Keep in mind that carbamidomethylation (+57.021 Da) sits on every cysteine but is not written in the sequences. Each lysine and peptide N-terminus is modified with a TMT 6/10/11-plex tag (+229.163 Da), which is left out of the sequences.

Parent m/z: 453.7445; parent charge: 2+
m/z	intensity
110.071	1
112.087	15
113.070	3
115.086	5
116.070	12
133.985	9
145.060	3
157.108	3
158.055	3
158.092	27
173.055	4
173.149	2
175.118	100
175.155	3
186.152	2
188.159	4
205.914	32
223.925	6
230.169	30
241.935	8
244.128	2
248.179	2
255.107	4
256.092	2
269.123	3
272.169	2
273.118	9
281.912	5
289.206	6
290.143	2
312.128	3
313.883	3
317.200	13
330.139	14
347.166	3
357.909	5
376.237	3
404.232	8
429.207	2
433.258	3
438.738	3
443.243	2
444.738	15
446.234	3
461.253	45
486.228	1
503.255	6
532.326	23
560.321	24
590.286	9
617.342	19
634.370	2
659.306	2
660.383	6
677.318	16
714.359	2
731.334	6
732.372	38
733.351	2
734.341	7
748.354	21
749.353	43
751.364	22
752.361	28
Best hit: SSGVGDR (99%)
Chemical formula: C33[13C]4H64N11[15N]O14 | Calculated monoisotopic mass: 905.4769 Da | Backbone bonds with an ion: 6 of 6 | Precursor neutral mass: 905.474 Da | Order not fixed by the main ion series: none
Fragment matches:
- y_1, 175.12
- b_3, 461.25
- b_6, 732.37
- cleaved tag, 230.17
- y_1-NH3, 158.09
- b_4, 560.32
- a_4, 532.33
- b_5, 617.34
- parent-H2O²⁺, 444.74
- imm. R-NH3, 112.09
- y_3-NH3, 330.14
- b_1, 317.20
- y_6, 590.29
- y_2-NH3, 273.12
- b_2, 404.23
- a_1, 289.21
- y_5, 503.26
- int GD, 173.06
- y_1-H2O, 157.11
- y_3, 347.17
- a_2, 376.24
- y_4, 446.23
- a_3, 433.26
- int SG, 145.06
- b_3-H2O, 443.24
- y_2, 290.14
- y_4-NH3, 429.21
- b_6-H2O, 714.36
- int SGV, 244.13
- y_5-NH3, 486.23

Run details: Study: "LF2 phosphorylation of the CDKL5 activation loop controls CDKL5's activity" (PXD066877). Sample: Chlamydomonas reinhardtii. The peptides come from proteins digested with trypsin. Dissociation method: HCD.